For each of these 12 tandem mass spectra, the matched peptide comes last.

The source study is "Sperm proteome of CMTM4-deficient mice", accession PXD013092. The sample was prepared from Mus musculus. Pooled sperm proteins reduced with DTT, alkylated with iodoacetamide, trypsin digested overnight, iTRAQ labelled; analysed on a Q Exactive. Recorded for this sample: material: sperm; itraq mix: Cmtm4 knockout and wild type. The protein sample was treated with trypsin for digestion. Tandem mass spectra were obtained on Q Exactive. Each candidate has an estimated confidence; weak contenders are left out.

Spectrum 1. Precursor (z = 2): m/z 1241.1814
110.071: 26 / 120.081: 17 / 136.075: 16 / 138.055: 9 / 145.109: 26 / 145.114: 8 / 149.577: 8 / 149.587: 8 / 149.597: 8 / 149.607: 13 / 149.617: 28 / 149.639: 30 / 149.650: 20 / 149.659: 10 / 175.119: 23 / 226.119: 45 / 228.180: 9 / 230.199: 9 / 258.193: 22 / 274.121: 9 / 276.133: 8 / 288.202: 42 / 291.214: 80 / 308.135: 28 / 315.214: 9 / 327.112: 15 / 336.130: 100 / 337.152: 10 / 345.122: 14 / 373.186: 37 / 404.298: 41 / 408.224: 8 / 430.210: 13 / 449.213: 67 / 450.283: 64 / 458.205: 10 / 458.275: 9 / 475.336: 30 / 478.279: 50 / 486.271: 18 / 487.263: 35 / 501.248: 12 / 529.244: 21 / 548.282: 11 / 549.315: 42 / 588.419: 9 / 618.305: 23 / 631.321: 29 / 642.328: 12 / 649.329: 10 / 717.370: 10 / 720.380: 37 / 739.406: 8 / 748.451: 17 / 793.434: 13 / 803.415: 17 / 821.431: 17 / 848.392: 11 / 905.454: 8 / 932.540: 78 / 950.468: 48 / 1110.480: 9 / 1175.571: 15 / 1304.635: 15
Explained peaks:
m/z 291.21: y1 +K(+144.10)
m/z 404.30: y2 +I
m/z 475.34: y3 +A
m/z 588.42: y4 +I
m/z 748.45: y5 +C(+57.02)
m/z 932.54: y7 +PS
m/z 258.19: b1 +(+144.10)-L
m/z 315.21: b2 +G
m/z 478.28: b3 +Y
m/z 549.32: b4 +A
m/z 720.38: b6 +GN
m/z 821.43: b7 +T
m/z 950.47: b8 +E
m/z 1175.57: b10 +PQ
m/z 803.42: b7-H2O
m/z 1304.64: b11-H2O
m/z 230.20: a1
m/z 450.28: a3
m/z 793.43: a7
m/z 226.12: internal PQ
m/z 274.12: internal C(+57.02)I
m/z 276.13: internal QF
m/z 327.11: internal PSC(+57.02)-H2O
m/z 345.12: internal PSC(+57.02)
m/z 373.19: internal PQF
m/z 458.21: internal IPSC(+57.02)
m/z 486.27: internal PQFI
m/z 529.24: internal PSC(+57.02)IA
m/z 642.33: internal PSC(+57.02)IAI
m/z 120.08: Imm-F
m/z 136.08: Imm-Y
m/z 145.11: cleaved tag
Candidate: (+144.10)-LGYAGNTEPQFIIPSC(+57.02)IAIK(+144.10) as its M+1 isotope
Certainty: 0.99
Chemical formula: C108[13C]6H182N26[15N]2O31S
Backbone bonds with an ion: 14 of 19

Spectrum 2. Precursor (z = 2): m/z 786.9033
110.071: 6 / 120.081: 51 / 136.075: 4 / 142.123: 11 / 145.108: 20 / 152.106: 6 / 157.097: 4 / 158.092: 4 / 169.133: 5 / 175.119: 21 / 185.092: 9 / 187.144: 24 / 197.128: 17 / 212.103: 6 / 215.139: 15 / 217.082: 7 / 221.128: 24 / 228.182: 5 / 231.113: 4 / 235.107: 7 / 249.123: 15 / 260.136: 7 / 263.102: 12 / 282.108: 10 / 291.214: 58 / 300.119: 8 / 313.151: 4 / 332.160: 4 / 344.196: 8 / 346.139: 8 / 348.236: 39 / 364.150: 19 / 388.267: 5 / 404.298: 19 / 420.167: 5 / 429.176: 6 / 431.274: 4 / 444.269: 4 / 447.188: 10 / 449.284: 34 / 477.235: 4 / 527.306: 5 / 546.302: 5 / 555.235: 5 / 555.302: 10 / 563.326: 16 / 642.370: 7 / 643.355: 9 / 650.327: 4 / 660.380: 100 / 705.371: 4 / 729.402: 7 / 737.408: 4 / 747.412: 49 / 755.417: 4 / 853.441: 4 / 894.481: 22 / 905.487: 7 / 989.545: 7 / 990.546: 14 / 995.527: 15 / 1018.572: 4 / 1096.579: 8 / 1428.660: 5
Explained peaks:
m/z 291.21: y1 +K(+144.10)
m/z 348.24: y2 +G
m/z 449.28: y3 +T
m/z 563.33: y4 +N
m/z 660.38: y5 +P
m/z 747.41: y6 +S
m/z 894.48: y7 +F
m/z 995.53: y8 +T
m/z 1096.58: y9 +T
m/z 215.14: b2 +LT
m/z 477.24: b4 +FD
m/z 431.27: y3-H2O
m/z 546.30: y4-NH3
m/z 642.37: y5-H2O
m/z 643.36: y5-NH3
m/z 729.40: y6-H2O
m/z 197.13: b2-H2O
m/z 344.20: b3-H2O
m/z 187.14: a2
m/z 157.10: internal SP-CO
m/z 185.09: internal SP
m/z 212.10: internal PN
m/z 217.08: internal DT
m/z 221.13: internal TF-CO
m/z 231.11: internal TF-H2O
m/z 235.11: internal FS
m/z 249.12: internal TF
m/z 263.10: internal FD
m/z 313.15: internal PNT
m/z 332.16: internal FSP
m/z 346.14: internal TFD-H2O
m/z 364.15: internal TFD
m/z 120.08: Imm-F
m/z 145.11: cleaved tag
Candidate: LTFDTTFSPNTGK(+144.10)
Certainty: 0.99
Chemical formula: C68[13C]3H109N16[15N]O23
Backbone bonds with an ion: 10 of 12

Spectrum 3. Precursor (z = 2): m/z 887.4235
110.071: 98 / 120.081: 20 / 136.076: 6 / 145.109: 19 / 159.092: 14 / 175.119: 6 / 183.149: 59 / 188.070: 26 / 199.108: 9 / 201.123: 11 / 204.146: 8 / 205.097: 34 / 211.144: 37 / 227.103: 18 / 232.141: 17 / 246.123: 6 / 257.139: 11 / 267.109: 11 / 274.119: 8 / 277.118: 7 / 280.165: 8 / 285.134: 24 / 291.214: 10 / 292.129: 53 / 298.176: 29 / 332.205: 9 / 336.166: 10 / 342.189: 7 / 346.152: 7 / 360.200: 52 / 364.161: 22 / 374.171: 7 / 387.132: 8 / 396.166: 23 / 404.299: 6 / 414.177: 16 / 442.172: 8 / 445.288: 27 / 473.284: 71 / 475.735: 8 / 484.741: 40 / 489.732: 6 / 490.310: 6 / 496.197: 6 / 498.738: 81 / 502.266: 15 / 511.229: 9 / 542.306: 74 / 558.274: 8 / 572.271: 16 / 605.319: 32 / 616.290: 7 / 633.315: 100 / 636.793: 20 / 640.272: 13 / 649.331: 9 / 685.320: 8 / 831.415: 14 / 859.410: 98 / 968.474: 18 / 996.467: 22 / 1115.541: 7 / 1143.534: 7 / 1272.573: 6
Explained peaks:
m/z 205.10: y1 +W
m/z 292.13: y2 +S
m/z 502.27: y4 +PL
m/z 232.14: b1 +(+144.10)-S
m/z 360.20: b2 +Q
m/z 473.28: b3 +L
m/z 633.32: b4 +C(+57.02)
m/z 859.41: b6 +PE
m/z 996.47: b7 +H
m/z 498.74: b7++
m/z 1143.53: b8 +F
m/z 572.27: b8++
m/z 1272.57: b9 +E
m/z 636.79: b9++
m/z 685.32: b10++ +P
m/z 274.12: y2-H2O
m/z 342.19: b2-H2O
m/z 616.29: b4-NH3
m/z 489.73: b7-H2O++
m/z 204.15: a1
m/z 332.21: a2
m/z 445.29: a3
m/z 605.32: a4
m/z 831.42: a6
m/z 968.47: a7
m/z 1115.54: a8
m/z 183.15: internal PL-CO
m/z 199.11: internal PE-CO
m/z 201.12: internal LS
m/z 211.14: internal PL
m/z 227.10: internal PE
m/z 257.14: internal HF-CO
m/z 267.11: internal EH
m/z 277.12: internal FE
m/z 280.17: internal PLS-H2O
m/z 285.13: internal HF
m/z 298.18: internal PLS
m/z 346.15: internal PEH-H2O
m/z 364.16: internal PEH
m/z 374.17: internal FEP
m/z 387.13: internal C(+57.02)PE
m/z 396.17: internal EHF-H2O
m/z 414.18: internal EHF
m/z 511.23: internal PEHF
m/z 640.27: internal PEHFE
m/z 110.07: Imm-H
m/z 120.08: Imm-F
m/z 159.09: Imm-W
m/z 145.11: cleaved tag
Candidate: (+144.10)-SQLC(+57.02)PEHFEPLSW
Certainty: 0.99
Chemical formula: C78[13C]3H116N19[15N]O23S
Backbone bonds with an ion: 11 of 12

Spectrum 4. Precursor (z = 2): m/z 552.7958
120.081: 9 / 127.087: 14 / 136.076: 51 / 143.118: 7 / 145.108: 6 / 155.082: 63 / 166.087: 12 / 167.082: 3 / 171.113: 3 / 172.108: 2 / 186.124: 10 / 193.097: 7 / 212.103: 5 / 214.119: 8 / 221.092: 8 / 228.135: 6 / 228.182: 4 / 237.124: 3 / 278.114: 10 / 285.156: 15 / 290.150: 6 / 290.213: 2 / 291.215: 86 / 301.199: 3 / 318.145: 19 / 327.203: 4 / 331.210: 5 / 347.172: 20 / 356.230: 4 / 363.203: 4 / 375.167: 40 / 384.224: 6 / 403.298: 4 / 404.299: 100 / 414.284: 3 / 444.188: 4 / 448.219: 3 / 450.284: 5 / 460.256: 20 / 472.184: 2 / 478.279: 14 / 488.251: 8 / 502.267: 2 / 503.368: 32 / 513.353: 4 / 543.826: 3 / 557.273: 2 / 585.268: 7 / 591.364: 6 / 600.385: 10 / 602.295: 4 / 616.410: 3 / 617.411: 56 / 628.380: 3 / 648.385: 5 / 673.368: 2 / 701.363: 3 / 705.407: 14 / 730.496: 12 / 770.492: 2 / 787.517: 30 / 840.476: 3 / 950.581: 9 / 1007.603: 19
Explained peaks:
m/z 166.09: y1 +F
m/z 237.12: y2 +A
m/z 331.21: b2 +(+144.10)-SV
m/z 478.28: b3 +F
m/z 591.36: b4 +L
m/z 648.39: b5 +G
m/z 705.41: b6 +G
m/z 450.28: a3
m/z 120.08: Imm-F
m/z 136.08: Imm-Y
m/z 145.11: cleaved tag
Candidate: (+144.10)-SVFLGGYAF
Certainty: 0.85
Alternative assignments: none of these (0.15)
Chemical formula: C52[13C]3H77N10[15N]O13
Backbone bonds with an ion: 7 of 8

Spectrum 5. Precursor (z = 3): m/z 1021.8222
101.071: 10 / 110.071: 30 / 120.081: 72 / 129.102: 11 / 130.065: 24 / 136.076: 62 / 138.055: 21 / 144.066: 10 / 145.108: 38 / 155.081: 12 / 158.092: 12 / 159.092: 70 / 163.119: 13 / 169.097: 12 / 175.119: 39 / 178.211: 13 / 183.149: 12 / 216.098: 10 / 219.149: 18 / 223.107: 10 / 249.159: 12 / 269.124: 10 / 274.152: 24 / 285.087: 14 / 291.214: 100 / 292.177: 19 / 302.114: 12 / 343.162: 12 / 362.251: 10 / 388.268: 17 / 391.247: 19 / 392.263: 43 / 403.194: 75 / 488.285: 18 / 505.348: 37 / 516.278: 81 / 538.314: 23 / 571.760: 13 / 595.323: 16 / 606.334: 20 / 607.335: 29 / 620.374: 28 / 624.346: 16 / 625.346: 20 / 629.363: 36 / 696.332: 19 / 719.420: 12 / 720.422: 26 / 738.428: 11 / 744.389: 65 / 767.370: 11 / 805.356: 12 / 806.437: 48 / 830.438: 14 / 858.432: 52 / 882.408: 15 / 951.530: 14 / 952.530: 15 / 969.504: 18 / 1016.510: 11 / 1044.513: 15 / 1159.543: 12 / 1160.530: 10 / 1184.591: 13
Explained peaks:
m/z 291.21: y1 +K(+144.10)
m/z 392.26: y2 +T
m/z 505.35: y3 +L
m/z 620.37: y4 +D
m/z 806.44: y6 +GE
m/z 969.50: y7 +Y
m/z 1184.59: y9 +TN
m/z 1160.53: y19++
m/z 274.15: b1 +(+144.10)-E
m/z 403.19: b2 +E
m/z 516.28: b3 +I
m/z 629.36: b4 +L
m/z 744.39: b5 +D
m/z 858.43: b6 +N
m/z 1044.51: b7 +W
m/z 1159.54: b8 +N(+0.98)
m/z 488.29: a3
m/z 830.44: a6
m/z 1016.51: a7
m/z 216.10: internal SQ
m/z 302.11: internal WN(+0.98)
m/z 343.16: internal LDN
m/z 101.07: Imm-Q
m/z 120.08: Imm-F
m/z 136.08: Imm-Y
m/z 159.09: Imm-W
m/z 145.11: cleaved tag
Candidate: (+144.10)-EEILDNWN(+0.98)MFVGSQATNYGEDLTK(+144.10)
Certainty: 0.98
Chemical formula: C129[13C]6H203N31[15N]2O46S
Backbone bonds with an ion: 15 of 23

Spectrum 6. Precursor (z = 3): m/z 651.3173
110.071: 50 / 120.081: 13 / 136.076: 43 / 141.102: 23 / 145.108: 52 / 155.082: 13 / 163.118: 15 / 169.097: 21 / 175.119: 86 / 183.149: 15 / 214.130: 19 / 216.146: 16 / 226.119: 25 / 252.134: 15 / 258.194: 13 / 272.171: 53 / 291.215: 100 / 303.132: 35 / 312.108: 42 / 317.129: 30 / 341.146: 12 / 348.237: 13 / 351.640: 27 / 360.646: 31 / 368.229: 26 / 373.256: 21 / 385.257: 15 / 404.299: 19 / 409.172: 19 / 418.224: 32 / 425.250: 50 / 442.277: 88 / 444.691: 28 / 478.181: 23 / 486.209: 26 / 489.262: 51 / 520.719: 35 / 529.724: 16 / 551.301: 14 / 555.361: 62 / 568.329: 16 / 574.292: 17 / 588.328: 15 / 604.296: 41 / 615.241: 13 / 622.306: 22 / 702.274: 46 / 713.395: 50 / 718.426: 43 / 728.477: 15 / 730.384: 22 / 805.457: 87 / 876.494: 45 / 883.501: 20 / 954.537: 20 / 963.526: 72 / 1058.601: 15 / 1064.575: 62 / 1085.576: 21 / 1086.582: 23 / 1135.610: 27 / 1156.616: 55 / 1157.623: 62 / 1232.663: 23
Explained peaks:
m/z 175.12: y1 +R
m/z 385.26: y3 +PI
m/z 442.28: y4 +G
m/z 555.36: y5 +I
m/z 718.43: y6 +Y
m/z 805.46: y7 +S
m/z 876.49: y8 +A
m/z 963.53: y9 +S
m/z 1064.58: y10 +T
m/z 1135.61: y11 +A
m/z 1232.66: y12 +P
m/z 312.11: b1 +(+144.10)-S(+79.97)
m/z 317.13: b4++ +PSH
m/z 360.65: b5++ +S
m/z 409.17: b6++ +P
m/z 444.69: b7++ +A
m/z 368.23: y3-NH3
m/z 425.25: y4-NH3
m/z 478.18: b3-H2O
m/z 615.24: b4-H2O
m/z 622.31: b5-H3PO4
m/z 702.27: b5-H2O
m/z 351.64: b5-H2O++
m/z 486.21: b8-H2O++
m/z 529.72: b9-H2O++
m/z 141.10: internal PA-CO
m/z 155.08: internal GP
m/z 169.10: internal PA
m/z 110.07: Imm-H
m/z 136.08: Imm-Y
m/z 145.11: cleaved tag
Candidate: (+144.10)-S(+79.97)PSHSPATSASYIGPIR
Certainty: 0.99
Chemical formula: C79[13C]3H131N23[15N]O29P
Backbone bonds with an ion: 13 of 16

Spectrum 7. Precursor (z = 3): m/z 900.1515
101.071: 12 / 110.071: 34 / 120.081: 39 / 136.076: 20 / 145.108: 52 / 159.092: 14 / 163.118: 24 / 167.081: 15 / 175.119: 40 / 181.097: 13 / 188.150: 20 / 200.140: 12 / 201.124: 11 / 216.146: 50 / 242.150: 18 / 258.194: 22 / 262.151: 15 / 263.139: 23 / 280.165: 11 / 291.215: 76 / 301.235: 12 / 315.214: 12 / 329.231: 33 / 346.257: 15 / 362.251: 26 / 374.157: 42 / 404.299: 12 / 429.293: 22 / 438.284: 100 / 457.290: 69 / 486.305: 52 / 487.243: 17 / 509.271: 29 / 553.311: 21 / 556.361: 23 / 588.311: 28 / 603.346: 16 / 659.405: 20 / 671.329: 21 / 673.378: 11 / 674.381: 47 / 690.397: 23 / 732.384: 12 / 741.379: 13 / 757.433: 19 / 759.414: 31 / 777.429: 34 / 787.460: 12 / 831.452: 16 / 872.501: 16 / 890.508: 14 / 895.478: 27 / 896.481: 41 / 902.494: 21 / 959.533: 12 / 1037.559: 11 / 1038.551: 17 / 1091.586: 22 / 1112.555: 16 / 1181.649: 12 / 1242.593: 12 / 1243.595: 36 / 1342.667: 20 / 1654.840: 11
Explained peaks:
m/z 291.22: y1 +K(+144.10)
m/z 438.28: y2 +F
m/z 553.31: y3 +N(+0.98)
m/z 741.38: y5 +GM
m/z 1038.55: y8 +PTV
m/z 258.19: b1 +(+144.10)-L
m/z 486.31: b3 +LD
m/z 690.40: b5 +FG
m/z 777.43: b6 +S
m/z 890.51: b7 +L
m/z 1091.59: b9 +SN
m/z 759.41: b6-H2O
m/z 872.50: b7-H2O
m/z 959.53: b8-H2O
m/z 101.07: Imm-Q
m/z 120.08: Imm-F
m/z 145.11: cleaved tag
Candidate: (+144.10)-LLDFGSLSNLQVTQPTVGMN(+0.98)FK(+144.10)
Certainty: 0.99
Chemical formula: C116[13C]6H196N28[15N]2O36S
Backbone bonds with an ion: 11 of 21

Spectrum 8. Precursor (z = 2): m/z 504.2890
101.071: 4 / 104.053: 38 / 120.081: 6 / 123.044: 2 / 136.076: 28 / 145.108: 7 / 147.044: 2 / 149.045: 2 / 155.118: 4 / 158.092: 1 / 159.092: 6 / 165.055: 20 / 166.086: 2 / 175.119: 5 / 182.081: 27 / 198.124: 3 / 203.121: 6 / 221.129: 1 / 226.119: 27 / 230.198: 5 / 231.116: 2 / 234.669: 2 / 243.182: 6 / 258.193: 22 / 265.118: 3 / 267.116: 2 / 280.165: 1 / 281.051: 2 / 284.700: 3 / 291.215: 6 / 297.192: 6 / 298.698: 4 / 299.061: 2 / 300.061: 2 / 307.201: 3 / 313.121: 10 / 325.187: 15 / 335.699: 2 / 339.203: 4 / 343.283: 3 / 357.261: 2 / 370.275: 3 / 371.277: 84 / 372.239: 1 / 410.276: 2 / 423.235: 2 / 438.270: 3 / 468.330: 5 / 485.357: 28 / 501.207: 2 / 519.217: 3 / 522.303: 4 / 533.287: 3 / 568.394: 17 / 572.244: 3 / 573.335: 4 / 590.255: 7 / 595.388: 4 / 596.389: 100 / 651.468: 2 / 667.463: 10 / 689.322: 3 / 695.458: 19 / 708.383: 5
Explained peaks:
m/z 182.08: y1 +Y
m/z 313.12: y2 +M
m/z 258.19: b1 +(+144.10)-L
m/z 371.28: b2 +L
m/z 468.33: b3 +P
m/z 596.39: b4 +Q
m/z 695.46: b5 +V
m/z 230.20: a1
m/z 343.28: a2
m/z 568.39: a4
m/z 667.46: a5
m/z 198.12: internal PQ-CO
m/z 203.12: internal VM-CO
m/z 226.12: internal PQ
m/z 231.12: internal VM
m/z 325.19: internal PQV
m/z 339.20: internal LPQ
m/z 438.27: internal LPQV
m/z 101.07: Imm-Q
m/z 104.05: Imm-M
m/z 136.08: Imm-Y
m/z 145.11: cleaved tag
Candidate: (+144.10)-LLPQVMY
Certainty: 0.98
Chemical formula: C45[13C]3H78N9[15N]O11S
Backbone bonds with an ion: 6 of 6

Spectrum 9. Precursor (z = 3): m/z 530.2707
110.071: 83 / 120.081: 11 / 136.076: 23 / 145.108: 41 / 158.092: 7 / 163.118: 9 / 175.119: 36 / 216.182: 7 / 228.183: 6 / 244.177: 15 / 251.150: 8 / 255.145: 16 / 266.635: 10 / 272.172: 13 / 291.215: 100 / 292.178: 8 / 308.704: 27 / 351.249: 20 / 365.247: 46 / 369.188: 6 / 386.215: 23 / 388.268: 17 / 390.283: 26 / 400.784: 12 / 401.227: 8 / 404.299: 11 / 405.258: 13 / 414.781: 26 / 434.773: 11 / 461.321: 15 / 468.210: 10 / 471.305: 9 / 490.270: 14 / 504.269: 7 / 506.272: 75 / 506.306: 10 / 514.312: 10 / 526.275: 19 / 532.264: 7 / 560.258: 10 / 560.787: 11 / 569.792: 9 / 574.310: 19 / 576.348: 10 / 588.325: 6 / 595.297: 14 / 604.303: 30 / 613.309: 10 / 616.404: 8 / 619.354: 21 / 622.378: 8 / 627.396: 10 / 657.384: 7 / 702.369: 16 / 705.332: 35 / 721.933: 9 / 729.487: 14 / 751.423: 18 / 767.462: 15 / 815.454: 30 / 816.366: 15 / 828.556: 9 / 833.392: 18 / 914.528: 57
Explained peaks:
m/z 175.12: y1 +R
m/z 272.17: y2 +P
m/z 386.22: y3 +N
m/z 705.33: y6 +GFD
m/z 833.39: y7 +Q
m/z 244.18: b1 +(+144.10)-V
m/z 506.27: b3 +FD
m/z 619.35: b4 +I
m/z 158.09: y1-NH3
m/z 255.15: y2-NH3
m/z 369.19: y3-NH3
m/z 816.37: y7-NH3
m/z 216.18: a1
m/z 110.07: Imm-H
m/z 120.08: Imm-F
m/z 145.11: cleaved tag
Candidate: (+144.10)-VFDIHQGFDNPR
Certainty: 0.99
Chemical formula: C69[13C]3H105N20[15N]O20
Backbone bonds with an ion: 8 of 11

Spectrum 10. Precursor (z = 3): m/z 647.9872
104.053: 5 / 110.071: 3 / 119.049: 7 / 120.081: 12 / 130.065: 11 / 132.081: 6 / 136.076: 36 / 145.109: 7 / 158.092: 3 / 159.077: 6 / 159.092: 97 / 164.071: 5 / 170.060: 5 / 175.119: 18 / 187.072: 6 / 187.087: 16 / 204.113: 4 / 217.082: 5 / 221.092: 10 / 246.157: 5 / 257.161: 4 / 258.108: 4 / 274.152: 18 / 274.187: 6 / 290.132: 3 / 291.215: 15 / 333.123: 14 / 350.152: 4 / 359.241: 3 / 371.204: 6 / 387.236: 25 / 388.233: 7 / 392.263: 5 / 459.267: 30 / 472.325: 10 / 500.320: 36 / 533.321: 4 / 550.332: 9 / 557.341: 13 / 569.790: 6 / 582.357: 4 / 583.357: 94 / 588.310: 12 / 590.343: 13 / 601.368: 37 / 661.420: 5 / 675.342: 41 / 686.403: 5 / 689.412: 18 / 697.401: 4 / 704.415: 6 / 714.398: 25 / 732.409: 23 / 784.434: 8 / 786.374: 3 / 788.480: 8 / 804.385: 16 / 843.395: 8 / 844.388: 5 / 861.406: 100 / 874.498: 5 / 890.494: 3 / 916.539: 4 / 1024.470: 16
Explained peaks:
m/z 175.12: y1 +R
m/z 274.19: y2 +V
m/z 388.23: y3 +N
m/z 459.27: y4 +A
m/z 588.31: y5 +E
m/z 675.34: y6 +S
m/z 804.39: y7 +E
m/z 861.41: y8 +G
m/z 274.15: b1 +(+144.10)-E
m/z 387.24: b2 +L
m/z 500.32: b3 +L
m/z 601.37: b4 +T
m/z 732.41: b5 +M
m/z 158.09: y1-NH3
m/z 257.16: y2-NH3
m/z 371.20: y3-NH3
m/z 786.37: y7-H2O
m/z 843.40: y8-H2O
m/z 583.36: b4-H2O
m/z 714.40: b5-H2O
m/z 246.16: a1
m/z 359.24: a2
m/z 472.33: a3
m/z 704.42: a5
m/z 159.08: internal GE-CO
m/z 187.07: internal GE
m/z 217.08: internal ES
m/z 350.15: internal W(+15.99)F
m/z 104.05: Imm-M
m/z 120.08: Imm-F
m/z 159.09: Imm-W
m/z 145.11: cleaved tag
Candidate: (+144.10)-ELLTMW(+15.99)FGESEANVR
Certainty: 0.99
Chemical formula: C83[13C]3H132N21[15N]O27S
Backbone bonds with an ion: 13 of 14

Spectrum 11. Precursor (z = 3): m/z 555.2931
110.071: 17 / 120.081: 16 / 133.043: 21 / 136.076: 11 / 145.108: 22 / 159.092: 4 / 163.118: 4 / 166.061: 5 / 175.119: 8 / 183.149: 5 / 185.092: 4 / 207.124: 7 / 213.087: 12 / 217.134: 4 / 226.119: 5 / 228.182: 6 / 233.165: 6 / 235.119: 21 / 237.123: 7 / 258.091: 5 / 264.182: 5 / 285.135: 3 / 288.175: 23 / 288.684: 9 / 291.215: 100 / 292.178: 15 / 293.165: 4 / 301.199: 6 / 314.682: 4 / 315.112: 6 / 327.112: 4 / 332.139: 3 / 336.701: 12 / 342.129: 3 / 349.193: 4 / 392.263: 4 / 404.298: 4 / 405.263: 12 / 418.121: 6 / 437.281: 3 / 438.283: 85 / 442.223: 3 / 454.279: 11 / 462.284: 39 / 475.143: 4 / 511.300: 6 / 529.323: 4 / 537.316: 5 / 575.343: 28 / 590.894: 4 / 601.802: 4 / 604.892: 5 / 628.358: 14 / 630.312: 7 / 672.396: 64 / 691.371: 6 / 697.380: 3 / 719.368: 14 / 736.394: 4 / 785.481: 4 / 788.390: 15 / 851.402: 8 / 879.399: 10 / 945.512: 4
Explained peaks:
m/z 291.22: y1 +K(+144.10)
m/z 438.28: y2 +F
m/z 575.34: y3 +H
m/z 288.18: y3++
m/z 672.40: y4 +P
m/z 336.70: y4++
m/z 785.48: y5 +L
m/z 945.51: y6 +C(+57.02)
m/z 601.80: y8++ +PC(+57.02)
m/z 630.31: y9++ +G
m/z 292.18: b1 +(+144.10)-F
m/z 405.26: b2 +I
m/z 462.28: b3 +G
m/z 719.37: b5 +PC(+57.02)
m/z 879.40: b6 +C(+57.02)
m/z 264.18: a1
m/z 691.37: a5
m/z 851.40: a6
m/z 207.12: internal PH-CO
m/z 235.12: internal PH
m/z 258.09: internal PC(+57.02)
m/z 285.14: internal HF
m/z 315.11: internal GPC(+57.02)
m/z 418.12: internal PC(+57.02)C(+57.02)
m/z 475.14: internal GPC(+57.02)C(+57.02)
m/z 110.07: Imm-H
m/z 120.08: Imm-F
m/z 133.04: Imm-C(cam)
m/z 145.11: cleaved tag
Candidate: (+144.10)-FIGPC(+57.02)C(+57.02)LPHFK(+144.10)
Certainty: 0.99
Chemical formula: C72[13C]6H118N18[15N]2O16S2
Backbone bonds with an ion: 9 of 10

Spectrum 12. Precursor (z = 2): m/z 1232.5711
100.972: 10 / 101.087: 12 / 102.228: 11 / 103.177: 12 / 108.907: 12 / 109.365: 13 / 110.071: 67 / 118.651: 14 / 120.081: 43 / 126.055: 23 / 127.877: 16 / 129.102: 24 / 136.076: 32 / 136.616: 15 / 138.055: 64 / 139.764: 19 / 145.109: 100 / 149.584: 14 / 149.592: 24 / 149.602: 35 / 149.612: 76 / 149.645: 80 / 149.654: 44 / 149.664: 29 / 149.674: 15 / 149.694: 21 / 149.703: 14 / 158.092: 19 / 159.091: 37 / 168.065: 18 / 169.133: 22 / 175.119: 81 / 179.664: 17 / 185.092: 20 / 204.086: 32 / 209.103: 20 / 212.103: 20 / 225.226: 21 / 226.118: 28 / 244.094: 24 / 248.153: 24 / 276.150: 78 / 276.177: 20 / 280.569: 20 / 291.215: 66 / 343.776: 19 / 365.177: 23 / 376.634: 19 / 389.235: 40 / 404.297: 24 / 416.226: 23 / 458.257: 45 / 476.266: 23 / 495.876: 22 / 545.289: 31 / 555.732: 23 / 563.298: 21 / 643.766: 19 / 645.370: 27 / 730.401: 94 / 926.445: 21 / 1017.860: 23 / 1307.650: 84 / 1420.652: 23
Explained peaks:
m/z 175.12: y1 +R
m/z 730.40: y6
m/z 1307.65: y11
m/z 276.15: b1 +(+144.10)-M
m/z 389.24: b2 +L
m/z 476.27: b3 +S
m/z 563.30: b4 +S
m/z 926.45: b7 +SFE
m/z 158.09: y1-NH3
m/z 458.26: b3-H2O
m/z 545.29: b4-H2O
m/z 248.15: a1
m/z 110.07: Imm-H
m/z 120.08: Imm-F
m/z 145.11: cleaved tag
Candidate: (+144.10)-MLSSSFEDDPFFADSFLAHR as its M+1 isotope
Certainty: 0.90
Chemical formula: C109[13C]3H159N26[15N]O34S
Backbone bonds with an ion: 8 of 19